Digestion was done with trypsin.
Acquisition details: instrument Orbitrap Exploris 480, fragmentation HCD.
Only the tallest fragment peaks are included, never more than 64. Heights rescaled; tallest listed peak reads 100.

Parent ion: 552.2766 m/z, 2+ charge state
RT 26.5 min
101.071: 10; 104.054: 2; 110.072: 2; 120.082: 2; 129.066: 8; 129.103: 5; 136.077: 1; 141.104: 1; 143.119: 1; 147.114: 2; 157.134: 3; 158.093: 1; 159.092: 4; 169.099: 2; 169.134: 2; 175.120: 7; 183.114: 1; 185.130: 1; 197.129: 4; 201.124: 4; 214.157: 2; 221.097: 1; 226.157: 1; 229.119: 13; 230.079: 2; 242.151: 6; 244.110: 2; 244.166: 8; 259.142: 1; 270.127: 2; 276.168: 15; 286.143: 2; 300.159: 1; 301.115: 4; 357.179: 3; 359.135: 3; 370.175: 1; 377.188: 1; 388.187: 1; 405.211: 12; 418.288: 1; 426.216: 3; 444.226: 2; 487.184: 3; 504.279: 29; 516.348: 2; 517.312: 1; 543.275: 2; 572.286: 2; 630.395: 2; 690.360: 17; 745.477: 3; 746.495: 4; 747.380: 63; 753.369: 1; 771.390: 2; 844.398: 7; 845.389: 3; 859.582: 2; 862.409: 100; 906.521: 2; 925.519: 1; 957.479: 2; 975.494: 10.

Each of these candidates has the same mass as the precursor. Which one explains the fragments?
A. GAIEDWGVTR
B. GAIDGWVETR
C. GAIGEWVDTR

B, namely GAIDGWVETR.

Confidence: fairly high
Interpreted peaks: 101.071 is a2, 129.066 is b2, 157.134 is internal AI-CO, 158.093 is y1-NH3, 159.092 is Imm-W, 175.120 is y1, 185.130 is internal AI, 201.124 is internal ID-CO, 214.157 is a3, 229.119 is internal ID, 242.151 is b3, 244.110 is internal GW, 259.142 is y2-NH3, 276.168 is y2, 286.143 is internal IDG, 300.159 is internal AID, 357.179 is b4, 359.135 is internal DGW, 388.187 is y3-NH3, 405.211 is y3, 504.279 is y4, 543.275 is p-H2O 2+, 690.360 is y5, 747.380 is y6, 844.398 is y7-H2O, 845.389 is y7-NH3, 862.409 is y7, 957.479 is y8-H2O, 975.494 is y8